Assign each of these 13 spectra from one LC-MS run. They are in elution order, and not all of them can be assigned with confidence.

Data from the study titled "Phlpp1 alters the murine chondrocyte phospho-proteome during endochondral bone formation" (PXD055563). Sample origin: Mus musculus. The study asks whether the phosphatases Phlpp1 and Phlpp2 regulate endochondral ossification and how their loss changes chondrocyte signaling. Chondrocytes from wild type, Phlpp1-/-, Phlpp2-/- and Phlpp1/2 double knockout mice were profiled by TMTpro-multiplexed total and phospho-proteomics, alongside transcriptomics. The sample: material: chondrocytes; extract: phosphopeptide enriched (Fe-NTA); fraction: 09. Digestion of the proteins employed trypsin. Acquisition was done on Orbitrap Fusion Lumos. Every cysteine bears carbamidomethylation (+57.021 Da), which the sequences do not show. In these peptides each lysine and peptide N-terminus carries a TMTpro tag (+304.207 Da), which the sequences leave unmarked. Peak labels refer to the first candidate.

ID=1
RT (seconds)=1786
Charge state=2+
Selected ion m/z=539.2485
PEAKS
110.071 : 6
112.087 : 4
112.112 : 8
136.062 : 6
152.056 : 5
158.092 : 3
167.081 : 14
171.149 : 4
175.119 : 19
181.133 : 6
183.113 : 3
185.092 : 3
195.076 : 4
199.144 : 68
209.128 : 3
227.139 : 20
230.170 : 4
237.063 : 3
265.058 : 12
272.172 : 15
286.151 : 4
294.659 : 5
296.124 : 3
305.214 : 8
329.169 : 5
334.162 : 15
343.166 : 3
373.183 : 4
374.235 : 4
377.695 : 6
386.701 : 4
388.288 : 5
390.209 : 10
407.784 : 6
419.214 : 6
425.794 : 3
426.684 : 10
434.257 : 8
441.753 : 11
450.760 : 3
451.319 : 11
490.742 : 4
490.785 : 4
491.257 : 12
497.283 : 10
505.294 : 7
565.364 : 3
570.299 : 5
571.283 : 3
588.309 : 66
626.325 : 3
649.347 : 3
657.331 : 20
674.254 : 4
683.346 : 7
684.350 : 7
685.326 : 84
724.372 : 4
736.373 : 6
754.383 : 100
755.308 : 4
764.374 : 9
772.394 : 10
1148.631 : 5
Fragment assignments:
mz,ion
175.119,y1 +R
434.257,b1 +E
505.294,b2 +A
649.347,b4 +SG
736.373,b5 +S
158.092,y1-NH3
112.087,imm. R-NH3
305.214,whole tag
Potential peptides:
  EASGSS[Phospho]R	55%
  EASGS[Phospho]SR	10%
Positional isomers that this scan does not fully resolve.
Precursor neutral mass: 1076.482 Da

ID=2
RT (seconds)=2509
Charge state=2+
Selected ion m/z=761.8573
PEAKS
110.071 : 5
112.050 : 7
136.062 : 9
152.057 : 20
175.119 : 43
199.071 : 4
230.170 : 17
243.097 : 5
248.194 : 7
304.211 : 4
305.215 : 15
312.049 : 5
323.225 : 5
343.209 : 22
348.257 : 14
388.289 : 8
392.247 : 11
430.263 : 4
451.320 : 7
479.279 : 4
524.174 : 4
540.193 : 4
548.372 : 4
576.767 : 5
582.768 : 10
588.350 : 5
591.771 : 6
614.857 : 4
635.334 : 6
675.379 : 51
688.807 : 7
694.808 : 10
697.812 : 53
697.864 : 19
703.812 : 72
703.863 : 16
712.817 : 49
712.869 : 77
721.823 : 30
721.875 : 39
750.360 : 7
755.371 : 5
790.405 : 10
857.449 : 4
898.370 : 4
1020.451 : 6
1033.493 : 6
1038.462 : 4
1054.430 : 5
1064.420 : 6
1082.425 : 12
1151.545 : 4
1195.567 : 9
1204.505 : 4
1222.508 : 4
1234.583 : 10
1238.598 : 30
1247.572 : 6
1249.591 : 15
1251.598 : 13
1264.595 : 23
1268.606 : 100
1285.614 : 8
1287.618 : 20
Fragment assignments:
mz,ion
175.119,y1 +R
588.350,y6
675.379,y7 +S
790.405,y8 +D
392.247,b1 +S
479.279,b2 +S
1033.493,y11-H3PO4
635.334,b4-H3PO4
750.360,b5-H3PO4
1038.462,b9-H3PO4
1151.545,b10-H3PO4
712.869,parent-H3PO4^2
305.215,whole tag
Potential peptides:
  SSS[Phospho]SDSGGSIVR	50%
  SSSS[Phospho]DSGGSIVR	45%
Positional isomers that this scan does not fully resolve.
Protein match: Epidermal growth factor receptor kinase substrate 8 (Eps8, Q08509) | Precursor neutral mass: 1521.700 Da

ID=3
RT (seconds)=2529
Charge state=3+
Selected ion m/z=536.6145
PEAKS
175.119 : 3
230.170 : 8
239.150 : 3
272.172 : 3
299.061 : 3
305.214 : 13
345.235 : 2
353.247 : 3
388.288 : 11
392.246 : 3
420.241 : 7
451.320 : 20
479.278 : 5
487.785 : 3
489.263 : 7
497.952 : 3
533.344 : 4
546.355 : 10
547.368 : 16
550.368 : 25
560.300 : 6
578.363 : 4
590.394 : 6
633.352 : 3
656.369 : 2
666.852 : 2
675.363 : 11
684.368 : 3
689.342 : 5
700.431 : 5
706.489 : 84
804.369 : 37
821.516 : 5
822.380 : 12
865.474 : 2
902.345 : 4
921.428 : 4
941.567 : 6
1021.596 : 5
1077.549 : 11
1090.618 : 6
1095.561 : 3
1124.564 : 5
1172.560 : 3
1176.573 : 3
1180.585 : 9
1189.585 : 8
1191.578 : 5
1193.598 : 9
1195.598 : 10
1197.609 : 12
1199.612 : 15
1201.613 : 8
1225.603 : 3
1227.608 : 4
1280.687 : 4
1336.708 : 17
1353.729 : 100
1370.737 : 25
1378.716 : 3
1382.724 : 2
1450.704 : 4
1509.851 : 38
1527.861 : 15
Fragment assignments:
mz,ion
451.320,y1 +K
706.489,y3 +VR
821.516,y4 +D
1021.596,y6 +AE
420.241,b1 +D
902.345,b5
590.394,y2-NH3
345.235,y3-NH3^2
1090.618,y7-H3PO4
489.263,b2-H3PO4
560.300,b3-H3PO4
689.342,b4-H3PO4
804.369,b5-H3PO4
392.246,a1
305.214,whole tag
Potential peptides:
  DS[Phospho]AEDVRK	99%
Modified residues: phosphorylation on S2 | Molecular formula: C52[13C]14H113N14[15N]4O25P | Monoisotopic mass: 1606.8213 Da | Bond coverage: 5 of 7 | Precursor neutral mass: 1606.822 Da

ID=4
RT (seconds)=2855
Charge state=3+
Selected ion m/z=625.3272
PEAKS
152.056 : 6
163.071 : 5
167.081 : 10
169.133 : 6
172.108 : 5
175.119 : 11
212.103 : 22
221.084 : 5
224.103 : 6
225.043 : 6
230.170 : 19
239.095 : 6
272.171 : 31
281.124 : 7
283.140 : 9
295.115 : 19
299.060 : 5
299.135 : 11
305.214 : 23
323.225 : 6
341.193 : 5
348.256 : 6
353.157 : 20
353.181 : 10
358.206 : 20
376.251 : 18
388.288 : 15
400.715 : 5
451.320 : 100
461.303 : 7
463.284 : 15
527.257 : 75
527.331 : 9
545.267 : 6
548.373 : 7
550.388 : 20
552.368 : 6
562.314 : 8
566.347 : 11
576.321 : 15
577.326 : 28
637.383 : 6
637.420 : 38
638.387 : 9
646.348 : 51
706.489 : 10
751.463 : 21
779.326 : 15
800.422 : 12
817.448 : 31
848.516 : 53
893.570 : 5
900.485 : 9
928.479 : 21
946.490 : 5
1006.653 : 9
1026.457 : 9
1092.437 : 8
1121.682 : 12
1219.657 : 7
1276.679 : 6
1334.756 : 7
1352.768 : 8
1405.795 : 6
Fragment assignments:
mz,ion
451.320,y1 +K
550.388,y2 +V
637.420,y3 +S
751.463,y4 +N
848.516,y5 +P
376.251,b1 +A
463.284,b2 +S
577.326,b3 +N
1026.457,b7
646.348,b4-H3PO4
800.422,b6-H3PO4
928.479,b7-H3PO4
348.256,a1
281.124,PNS-H2O internal
283.140,PGQ internal
299.135,PNS internal
305.214,whole tag
Potential peptides:
  ASNS[Phospho]PGQPNSVK	99%
Modified residues: phosphorylation on S4 | Molecular formula: C64[13C]14H131N18[15N]4O28P | Monoisotopic mass: 1872.9592 Da | Bond coverage: 8 of 11 | Protein match: RNA-binding protein 25 (Rbm25, B2RY56) | Precursor neutral mass: 1872.960 Da

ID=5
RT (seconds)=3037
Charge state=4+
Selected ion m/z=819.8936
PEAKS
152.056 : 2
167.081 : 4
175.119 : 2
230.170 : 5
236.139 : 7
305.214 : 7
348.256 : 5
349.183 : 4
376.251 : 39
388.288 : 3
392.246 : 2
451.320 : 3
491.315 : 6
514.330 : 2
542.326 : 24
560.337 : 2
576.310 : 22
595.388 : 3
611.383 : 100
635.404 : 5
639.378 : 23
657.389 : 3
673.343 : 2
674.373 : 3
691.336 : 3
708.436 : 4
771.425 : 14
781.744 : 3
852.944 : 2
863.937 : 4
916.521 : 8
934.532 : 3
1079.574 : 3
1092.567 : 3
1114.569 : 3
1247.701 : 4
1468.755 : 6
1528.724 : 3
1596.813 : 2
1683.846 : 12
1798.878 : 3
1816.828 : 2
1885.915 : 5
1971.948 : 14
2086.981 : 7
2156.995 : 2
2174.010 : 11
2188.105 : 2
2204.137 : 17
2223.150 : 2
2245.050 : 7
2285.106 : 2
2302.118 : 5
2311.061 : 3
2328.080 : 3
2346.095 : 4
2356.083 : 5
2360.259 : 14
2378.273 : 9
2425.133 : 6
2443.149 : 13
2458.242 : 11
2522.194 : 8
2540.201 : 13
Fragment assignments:
mz,ion
175.119,y1 +R
349.183,y3 +SS
576.310,y6 +GAV
691.336,y7 +D
1468.755,y11
1596.813,y12 +Q
1683.846,y13 +S
1798.878,y14 +N[Deamidated]
1885.915,y15 +S
2086.981,y17 +NS
2174.010,y18 +S
2245.050,y19 +A
376.251,b1 +A
560.337,b3 +PS
657.389,b4 +P
2156.995,y18-NH3
2328.080,y20-H3PO4
2425.133,y21-H3PO4
2522.194,y22-H3PO4
542.326,b3-H2O
639.378,b4-H2O
934.532,b7-H3PO4
348.256,a1
305.214,whole tag
Potential peptides:
  APSPPPT[Phospho]ASNSSN[Deamidated]SQSEKEDGAVSSR	80%
  APSPPPT[Phospho]ASN[Deamidated]SSNSQSEKEDGAVSSR	10%
Protein match: Mesoderm induction early response protein 1 (Mier1, Q5UAK0) | Precursor neutral mass: 3275.545 Da

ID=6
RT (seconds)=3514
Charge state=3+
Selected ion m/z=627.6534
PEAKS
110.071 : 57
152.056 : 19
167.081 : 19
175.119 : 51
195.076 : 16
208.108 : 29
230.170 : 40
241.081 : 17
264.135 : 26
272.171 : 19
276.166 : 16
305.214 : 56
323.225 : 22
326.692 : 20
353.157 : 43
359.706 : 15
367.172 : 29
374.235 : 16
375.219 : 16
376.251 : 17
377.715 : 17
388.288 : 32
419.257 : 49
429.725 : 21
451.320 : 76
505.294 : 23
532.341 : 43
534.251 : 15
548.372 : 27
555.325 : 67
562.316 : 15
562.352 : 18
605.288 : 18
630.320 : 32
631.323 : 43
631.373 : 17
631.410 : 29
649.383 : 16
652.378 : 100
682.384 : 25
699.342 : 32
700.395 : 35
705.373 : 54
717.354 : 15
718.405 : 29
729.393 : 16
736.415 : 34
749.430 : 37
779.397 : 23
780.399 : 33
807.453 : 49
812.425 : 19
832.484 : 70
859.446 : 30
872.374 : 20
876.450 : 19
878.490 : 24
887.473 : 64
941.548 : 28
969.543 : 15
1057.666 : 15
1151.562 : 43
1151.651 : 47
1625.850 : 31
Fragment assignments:
mz,ion
175.119,y1 +R
555.325,y5
652.378,y6 +P
326.692,y6^2
749.430,y7 +P
375.219,y7^2
562.352,b3 +LGS
649.383,b4 +S
736.415,b5 +S
807.453,b6 +A
878.490,b7 +A
631.373,b4-H2O
718.405,b5-H2O
305.214,whole tag
Potential peptides:
  LGSSSAASS[Phospho]PPPPVSR	85%
  LGSSSAAS[Phospho]SPPPPVSR	15%
Positional isomers that this scan does not fully resolve.
Modified residues: phosphorylation on S9 | Molecular formula: C71[13C]7H131N20[15N]2O29P | Monoisotopic mass: 1879.9365 Da | Bond coverage: 9 of 15 | Precursor neutral mass: 1879.938 Da

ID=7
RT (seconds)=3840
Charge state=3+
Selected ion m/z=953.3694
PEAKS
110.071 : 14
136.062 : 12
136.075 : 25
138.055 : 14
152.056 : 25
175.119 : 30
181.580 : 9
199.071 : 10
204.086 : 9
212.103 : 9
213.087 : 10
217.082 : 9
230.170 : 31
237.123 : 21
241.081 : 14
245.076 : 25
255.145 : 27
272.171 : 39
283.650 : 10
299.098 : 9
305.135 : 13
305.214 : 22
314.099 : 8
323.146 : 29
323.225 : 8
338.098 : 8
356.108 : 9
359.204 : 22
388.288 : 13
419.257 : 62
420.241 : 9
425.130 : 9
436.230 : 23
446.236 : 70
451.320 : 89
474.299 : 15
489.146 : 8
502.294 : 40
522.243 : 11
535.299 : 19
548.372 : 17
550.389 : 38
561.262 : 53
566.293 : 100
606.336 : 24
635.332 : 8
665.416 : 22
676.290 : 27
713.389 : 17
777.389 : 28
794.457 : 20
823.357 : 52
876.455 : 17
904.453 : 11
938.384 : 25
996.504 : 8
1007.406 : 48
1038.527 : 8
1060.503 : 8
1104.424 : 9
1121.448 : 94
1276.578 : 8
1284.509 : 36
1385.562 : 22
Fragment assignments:
mz,ion
175.119,y1 +R
272.171,y2 +P
359.204,y3 +S
446.236,y4 +S
561.262,y5 +D
676.290,y6 +D
823.357,y7 +F
938.384,y8 +D
419.257,b1 +N
566.293,b2 +M[Oxidation]
777.389,b4 +PN
876.455,b5 +V
255.145,y2-NH3
1007.406,y9-H3PO4
1121.448,y10-H3PO4
1284.509,y11-H3PO4
1385.562,y12-H3PO4
502.294,b2-CH4SO
713.389,b4-CH4SO
1060.503,b7-H3PO4
1276.578,b9-H3PO4
199.071,SE-H2O internal
212.103,PN internal
217.082,SE internal
136.075,imm. Y
305.214,whole tag
Potential peptides:
  NM[Oxidation]PNVS[Phospho]DSETYNS[Phospho]DFDDSSPR isolated at M+1	75%
  NM[Oxidation]PNVSDS[Phospho]ETYNS[Phospho]DFDDSSPR isolated at M+1	20%
Positional isomers that this scan does not fully resolve.
Protein match: Deoxynucleotidyltransferase terminal-interacting protein 2 (Dnttip2, Q8R2M2) | Precursor neutral mass: 2857.086 Da (M+1 peak)

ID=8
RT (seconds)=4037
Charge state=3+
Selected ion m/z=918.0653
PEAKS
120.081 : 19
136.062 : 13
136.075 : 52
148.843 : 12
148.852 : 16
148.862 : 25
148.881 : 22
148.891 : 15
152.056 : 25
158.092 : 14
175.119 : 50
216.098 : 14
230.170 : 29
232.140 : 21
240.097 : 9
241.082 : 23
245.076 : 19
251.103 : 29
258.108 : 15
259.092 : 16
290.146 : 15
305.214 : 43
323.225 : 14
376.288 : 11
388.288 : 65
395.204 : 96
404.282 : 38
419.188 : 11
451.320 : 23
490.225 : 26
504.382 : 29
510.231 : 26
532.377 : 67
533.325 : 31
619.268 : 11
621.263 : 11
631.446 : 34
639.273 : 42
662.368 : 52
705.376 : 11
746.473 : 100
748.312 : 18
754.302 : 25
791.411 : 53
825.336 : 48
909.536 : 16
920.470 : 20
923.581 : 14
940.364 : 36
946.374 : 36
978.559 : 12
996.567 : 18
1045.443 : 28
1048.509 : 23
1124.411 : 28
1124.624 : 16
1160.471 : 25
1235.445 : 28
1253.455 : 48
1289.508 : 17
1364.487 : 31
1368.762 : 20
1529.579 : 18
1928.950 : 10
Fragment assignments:
mz,ion
175.119,y1 +R
290.146,y2 +D
705.376,b4
158.092,y1-NH3
136.075,imm. Y
305.214,whole tag
Potential peptides:
  AEAENNSGVESSGY[Phospho]GSPGPTWDR isolated at M+1	25%
Precursor neutral mass: 2751.174 Da (M+1 peak)

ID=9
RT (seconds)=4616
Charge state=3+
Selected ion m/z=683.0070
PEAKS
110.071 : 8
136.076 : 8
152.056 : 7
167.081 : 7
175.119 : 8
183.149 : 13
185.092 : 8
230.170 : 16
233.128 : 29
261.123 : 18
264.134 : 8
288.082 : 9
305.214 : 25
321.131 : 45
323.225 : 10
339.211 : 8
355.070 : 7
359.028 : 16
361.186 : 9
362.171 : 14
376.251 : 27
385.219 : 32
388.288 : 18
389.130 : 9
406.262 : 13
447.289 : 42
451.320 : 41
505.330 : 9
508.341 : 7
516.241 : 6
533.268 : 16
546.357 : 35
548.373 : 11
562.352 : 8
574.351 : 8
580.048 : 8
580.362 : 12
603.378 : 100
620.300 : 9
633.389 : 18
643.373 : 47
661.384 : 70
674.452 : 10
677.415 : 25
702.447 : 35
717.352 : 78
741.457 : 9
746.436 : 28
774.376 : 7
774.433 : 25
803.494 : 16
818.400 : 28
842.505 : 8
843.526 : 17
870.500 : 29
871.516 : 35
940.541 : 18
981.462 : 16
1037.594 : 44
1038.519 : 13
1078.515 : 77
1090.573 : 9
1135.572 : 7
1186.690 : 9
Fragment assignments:
mz,ion
175.119,y1 +R
533.268,y5
620.300,y6 +S
717.352,y7 +P
818.400,y8 +T
981.462,y9 +Y
1078.515,y10 +P
406.262,b1 +T
505.330,b2 +V
516.241,y5-NH3
574.351,b3-H2O
661.384,b4-H3PO4
871.516,b6-H3PO4
362.171,PYT internal
136.076,imm. Y
305.214,whole tag
Potential peptides:
  TVSS[Phospho]PIPYTPSPSSSR	55%
  TVS[Phospho]SPIPYTPSPSSSR	40%
Positional isomers that this scan does not fully resolve.
Protein match: Coiled-coil domain-containing protein 6 (Ccdc6, D3YZP9) | Precursor neutral mass: 2045.999 Da

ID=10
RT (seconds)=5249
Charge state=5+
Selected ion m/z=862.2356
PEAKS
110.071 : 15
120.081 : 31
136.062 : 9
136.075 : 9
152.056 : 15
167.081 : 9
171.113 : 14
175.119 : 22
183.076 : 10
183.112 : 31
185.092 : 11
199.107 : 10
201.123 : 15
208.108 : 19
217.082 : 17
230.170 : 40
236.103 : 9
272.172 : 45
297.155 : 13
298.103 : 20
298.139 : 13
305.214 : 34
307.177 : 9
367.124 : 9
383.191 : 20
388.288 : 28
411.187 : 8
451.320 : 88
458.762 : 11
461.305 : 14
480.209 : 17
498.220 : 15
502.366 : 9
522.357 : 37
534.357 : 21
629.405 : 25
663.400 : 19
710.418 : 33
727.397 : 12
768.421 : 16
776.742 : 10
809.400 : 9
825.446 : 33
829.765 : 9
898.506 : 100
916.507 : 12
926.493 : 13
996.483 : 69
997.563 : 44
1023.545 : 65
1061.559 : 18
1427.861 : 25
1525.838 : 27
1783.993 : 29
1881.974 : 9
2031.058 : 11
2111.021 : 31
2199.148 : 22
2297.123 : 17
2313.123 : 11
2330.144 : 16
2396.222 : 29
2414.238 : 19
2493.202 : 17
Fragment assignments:
mz,ion
451.320,y1 +K
522.357,y2 +A
710.418,y4 +GM
825.446,y5 +N[Deamidated]
926.493,y6 +T
1023.545,y7 +P
996.483,b6
1525.838,b8 +PK
629.405,b3-H3PO4
898.506,b6-H3PO4
1427.861,b8-H3PO4
2111.021,b14-NH3
2493.202,b18-H2O
297.155,PAQ internal
305.214,whole tag
Potential peptides:
  RVS[Phospho]GPDPKPGSNCSPAQSALSEVSSVPTN[Deamidated]GMAK isolated at M+1	90%
Modified residues: phosphorylation on S3 and deamidation on N29 | Molecular formula: C160[13C]21H301N44[15N]6O63PS2 | Monoisotopic mass: 4305.1592 Da | Bond coverage: 8 of 32 | Protein match: Ubiquitin-like modifier-activating enzyme 1 (Uba1, Q02053) | Precursor neutral mass: 4306.142 Da (M+1 peak)

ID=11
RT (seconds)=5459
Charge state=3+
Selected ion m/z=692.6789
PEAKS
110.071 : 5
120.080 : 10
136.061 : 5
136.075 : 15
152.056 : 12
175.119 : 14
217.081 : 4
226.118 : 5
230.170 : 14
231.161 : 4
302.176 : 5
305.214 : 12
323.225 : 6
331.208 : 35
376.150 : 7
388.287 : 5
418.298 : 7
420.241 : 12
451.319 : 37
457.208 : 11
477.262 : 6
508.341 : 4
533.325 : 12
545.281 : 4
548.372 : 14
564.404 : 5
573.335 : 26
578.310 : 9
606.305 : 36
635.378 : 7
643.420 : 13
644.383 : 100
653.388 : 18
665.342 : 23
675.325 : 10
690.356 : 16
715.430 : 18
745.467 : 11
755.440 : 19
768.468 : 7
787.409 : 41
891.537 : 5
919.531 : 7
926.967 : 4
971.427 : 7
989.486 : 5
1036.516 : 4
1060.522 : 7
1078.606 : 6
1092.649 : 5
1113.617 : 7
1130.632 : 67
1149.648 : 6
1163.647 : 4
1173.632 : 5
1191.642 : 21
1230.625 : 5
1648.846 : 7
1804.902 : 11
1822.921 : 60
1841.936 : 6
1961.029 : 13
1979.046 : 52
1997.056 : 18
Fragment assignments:
mz,ion
175.119,y1 +R
331.208,y3 +VG
690.356,y6 +PFD
787.409,y7 +P
231.161,b1^2 +R
643.420,b3-H2O
919.531,b5-H2O
1191.642,b8-H3PO4
120.080,imm. F
305.214,whole tag
Potential peptides:
  RLSFEAS[Phospho]NPPFDVGR	65%
  RLS[Phospho]FEASNPPFDVGR	25%
Positional isomers that this scan does not fully resolve.
Protein match: Transmembrane protein 131 (Tmem131, O70472) | Precursor neutral mass: 2075.015 Da

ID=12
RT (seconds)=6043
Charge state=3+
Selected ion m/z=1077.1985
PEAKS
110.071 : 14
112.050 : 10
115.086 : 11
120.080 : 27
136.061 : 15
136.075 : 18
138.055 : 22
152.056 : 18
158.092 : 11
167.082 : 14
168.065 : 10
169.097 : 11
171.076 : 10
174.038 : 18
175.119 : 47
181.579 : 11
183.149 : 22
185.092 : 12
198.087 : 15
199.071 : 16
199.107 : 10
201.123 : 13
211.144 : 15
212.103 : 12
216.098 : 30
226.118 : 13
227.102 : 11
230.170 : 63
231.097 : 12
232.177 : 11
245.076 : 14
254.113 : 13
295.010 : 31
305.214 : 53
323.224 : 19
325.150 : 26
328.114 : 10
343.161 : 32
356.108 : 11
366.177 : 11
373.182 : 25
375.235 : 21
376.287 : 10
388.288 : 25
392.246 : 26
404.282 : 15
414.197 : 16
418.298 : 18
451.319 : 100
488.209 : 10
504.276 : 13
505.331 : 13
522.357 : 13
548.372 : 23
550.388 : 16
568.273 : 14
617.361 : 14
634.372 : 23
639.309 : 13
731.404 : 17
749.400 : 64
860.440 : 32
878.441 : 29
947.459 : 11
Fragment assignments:
mz,ion
175.119,y1 +R
375.235,y3 +SL
504.276,y4 +E
617.361,y5 +L
731.404,y6 +N
860.440,y7 +E
392.246,b1 +S
505.331,b2 +L
634.372,b3 +E
749.400,b4 +D
878.441,b5 +E
158.092,y1-NH3
947.459,b6-H3PO4
120.080,imm. F
305.214,whole tag
Potential peptides:
  SLEDES[Phospho]QETFGSLEKENLESLR isolated at M+1	70%
  SLEDESQETFGS[Phospho]LEKENLESLR isolated at M+1	15%
  SLEDESQET[Phospho]FGSLEKENLESLR isolated at M+1	15%
Positional isomers that this scan does not fully resolve.
Protein match: Nestin (Nes, Q6P5H2) | Precursor neutral mass: 3228.574 Da (M+1 peak)

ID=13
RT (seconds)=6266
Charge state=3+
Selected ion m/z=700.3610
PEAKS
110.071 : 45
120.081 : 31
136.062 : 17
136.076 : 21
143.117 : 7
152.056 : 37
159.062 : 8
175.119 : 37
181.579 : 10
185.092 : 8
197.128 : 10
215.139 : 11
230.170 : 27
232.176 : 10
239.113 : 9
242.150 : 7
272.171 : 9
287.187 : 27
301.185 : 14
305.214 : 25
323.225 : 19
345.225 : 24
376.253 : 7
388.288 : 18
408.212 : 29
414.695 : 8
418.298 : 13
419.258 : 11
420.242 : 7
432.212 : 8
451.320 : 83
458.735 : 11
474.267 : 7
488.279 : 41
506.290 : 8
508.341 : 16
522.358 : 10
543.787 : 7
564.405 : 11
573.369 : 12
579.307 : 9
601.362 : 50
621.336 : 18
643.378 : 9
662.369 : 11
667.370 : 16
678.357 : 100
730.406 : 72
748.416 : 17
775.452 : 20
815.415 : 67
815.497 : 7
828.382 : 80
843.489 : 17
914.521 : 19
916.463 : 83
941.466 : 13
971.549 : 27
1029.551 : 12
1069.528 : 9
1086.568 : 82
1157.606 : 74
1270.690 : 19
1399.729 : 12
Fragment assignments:
mz,ion
175.119,y1 +R
345.225,y3 +GL
474.267,y4 +E
621.336,y5 +F
678.357,y6 +G
815.415,y7 +H
408.212,y7^2
916.463,y8 +T
458.735,y8^2
1029.551,y9 +L
1086.568,y10 +G
543.787,y10^2
1157.606,y11 +A
579.307,y11^2
1270.690,y12 +I
1399.729,y13 +E
419.258,b1 +N
828.382,b4 +S[Phospho]IE
941.466,b5 +I
1069.528,b7 +AG
488.279,b2-H3PO4
601.362,b3-H3PO4
730.406,b4-H3PO4
843.489,b5-H3PO4
914.521,b6-H3PO4
971.549,b7-H3PO4
667.370,parent-H3PO4^3
197.128,LT-H2O internal
215.139,LT internal
239.113,TH internal
242.150,IAG internal
110.071,imm. H
120.081,imm. F
305.214,whole tag
Potential peptides:
  NS[Phospho]IEIAGLTHGFEGLR isolated at M+1	99%
Modified residues: phosphorylation on S2 | Molecular formula: C83[13C]7H146N23[15N]2O30P | Monoisotopic mass: 2097.0581 Da | Bond coverage: 13 of 15 | Protein match: Tyrosine-protein phosphatase non-receptor type 21 (Ptpn21, Q62136) | Precursor neutral mass: 2098.061 Da (M+1 peak)